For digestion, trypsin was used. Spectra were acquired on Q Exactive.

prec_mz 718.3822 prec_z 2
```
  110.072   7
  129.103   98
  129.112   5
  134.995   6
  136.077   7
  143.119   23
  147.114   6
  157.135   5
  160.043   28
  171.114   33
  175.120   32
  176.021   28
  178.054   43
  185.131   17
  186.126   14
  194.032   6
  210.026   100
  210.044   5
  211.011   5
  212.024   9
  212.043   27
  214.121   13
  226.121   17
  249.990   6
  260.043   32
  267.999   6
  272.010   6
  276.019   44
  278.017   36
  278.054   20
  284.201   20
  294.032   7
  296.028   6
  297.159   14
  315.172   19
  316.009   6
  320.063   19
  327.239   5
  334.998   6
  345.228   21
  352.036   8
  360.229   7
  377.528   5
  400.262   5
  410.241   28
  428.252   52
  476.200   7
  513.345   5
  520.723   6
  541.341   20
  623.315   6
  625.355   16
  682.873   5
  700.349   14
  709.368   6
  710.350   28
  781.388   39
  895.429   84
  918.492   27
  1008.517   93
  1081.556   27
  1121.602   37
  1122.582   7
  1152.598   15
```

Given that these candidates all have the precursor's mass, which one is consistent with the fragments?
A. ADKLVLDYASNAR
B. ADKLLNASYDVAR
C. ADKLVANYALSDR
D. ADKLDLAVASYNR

B, peptide ADKLLNASYDVAR.

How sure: 0.99
Marked peaks: 1008.517 = y9+, 895.429 = y8+, 428.252 = b4+, 781.388 = y7+, 1121.602 = y10+, 175.120 = y1+, 710.350 = y6+, 410.241 = b4-H2O+, 345.228 = y3+, 541.341 = b5+, 315.172 = b3+, 625.355 = y11++, 297.159 = b3-H2O+, 136.077 = imm(Y), 709.368 = prec-H2O++, 623.315 = y5+, 682.873 = y12++, 513.345 = a5+